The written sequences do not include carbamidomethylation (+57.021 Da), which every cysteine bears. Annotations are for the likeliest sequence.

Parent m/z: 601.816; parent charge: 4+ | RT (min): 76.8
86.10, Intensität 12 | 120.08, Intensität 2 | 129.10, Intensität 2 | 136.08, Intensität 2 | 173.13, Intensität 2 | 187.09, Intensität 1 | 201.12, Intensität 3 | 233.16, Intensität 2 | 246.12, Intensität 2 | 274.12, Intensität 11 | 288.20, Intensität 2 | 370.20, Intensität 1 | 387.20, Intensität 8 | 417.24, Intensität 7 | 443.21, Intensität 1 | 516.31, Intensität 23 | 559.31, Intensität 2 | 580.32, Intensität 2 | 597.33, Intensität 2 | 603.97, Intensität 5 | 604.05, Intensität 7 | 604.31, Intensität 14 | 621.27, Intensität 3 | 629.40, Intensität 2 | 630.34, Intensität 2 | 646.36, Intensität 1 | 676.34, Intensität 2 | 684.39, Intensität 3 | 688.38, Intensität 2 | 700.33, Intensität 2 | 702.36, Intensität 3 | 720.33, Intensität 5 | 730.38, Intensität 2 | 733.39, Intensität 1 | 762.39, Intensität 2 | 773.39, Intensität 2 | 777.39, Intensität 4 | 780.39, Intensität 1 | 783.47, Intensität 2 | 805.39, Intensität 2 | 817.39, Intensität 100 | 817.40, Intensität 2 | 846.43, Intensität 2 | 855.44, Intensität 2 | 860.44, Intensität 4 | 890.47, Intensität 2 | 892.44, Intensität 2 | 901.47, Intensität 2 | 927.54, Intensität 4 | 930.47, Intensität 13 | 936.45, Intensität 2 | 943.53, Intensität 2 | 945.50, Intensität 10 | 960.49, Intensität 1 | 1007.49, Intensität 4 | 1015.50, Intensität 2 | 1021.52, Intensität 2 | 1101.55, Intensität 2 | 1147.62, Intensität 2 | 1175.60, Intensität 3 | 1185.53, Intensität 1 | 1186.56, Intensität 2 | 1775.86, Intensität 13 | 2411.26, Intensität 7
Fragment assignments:
86.10 Imm-L/I
136.08 Imm-Y
288.20 y2
417.24 y3
516.31 y4
629.40 y5
730.38 b7-NH3
936.45 b18-NH3++
1101.55 y10
1147.62 a11
1175.60 b11
1775.86 b17
Interpretation: GSYVIRADEAIKDADGNIVELR (0.90)
Modified residues: none; Chemical formula: C103H170N30O36; Theoretical neutral mass: 2403.2394 Da; Explained intensity: 21%; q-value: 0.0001; Order not shown by the fragments: G1-I11, D13-N17, L21-R22

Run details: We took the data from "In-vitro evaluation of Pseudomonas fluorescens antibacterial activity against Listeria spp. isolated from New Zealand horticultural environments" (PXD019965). Sampled organism(s): Pseudomonas fluorescens. Conditions of this sample: material: cells; medium: BHI broth; time: 24 h growth; extract: whole-cell lysate, tryptic digest. The enzyme used for digestion was trypsin. For these measurements the instrument was TripleTOF 6600.